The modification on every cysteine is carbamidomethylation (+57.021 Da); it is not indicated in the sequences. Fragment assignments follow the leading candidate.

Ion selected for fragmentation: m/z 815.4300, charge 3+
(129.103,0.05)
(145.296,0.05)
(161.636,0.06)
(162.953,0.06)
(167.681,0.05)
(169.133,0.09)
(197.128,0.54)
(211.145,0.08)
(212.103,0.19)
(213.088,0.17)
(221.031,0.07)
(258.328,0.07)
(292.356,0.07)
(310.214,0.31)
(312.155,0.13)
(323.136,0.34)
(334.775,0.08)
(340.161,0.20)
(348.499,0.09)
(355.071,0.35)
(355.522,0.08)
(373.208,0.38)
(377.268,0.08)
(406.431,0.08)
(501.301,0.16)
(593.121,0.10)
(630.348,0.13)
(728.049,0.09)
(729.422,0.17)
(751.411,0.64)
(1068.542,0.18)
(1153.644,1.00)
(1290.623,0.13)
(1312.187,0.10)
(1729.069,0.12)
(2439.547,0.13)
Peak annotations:
y10: 1153.644
b8: 751.411
b2: 197.128
y3: 373.208
b3: 310.214
internal-PNQ: 340.161
internal-PN: 212.103
internal-PD: 213.088
y6: 729.422
y4: 501.301
internal-PDV: 312.155
y5: 630.348
b13: 1290.623
a2: 169.133
internal-PL: 211.145
y1-H2O: 129.103
Putative peptide: VPLPSADAPNQAEPDVLVEKPEK picked at isotope +1, probability 90%
Mods: none; Monoisotopic mass: 2442.2642 Da; Intensity explained: 66%

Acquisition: Organism(s): Homo sapiens. Peptides were produced with trypsin as the protease. Fragmentation by HCD.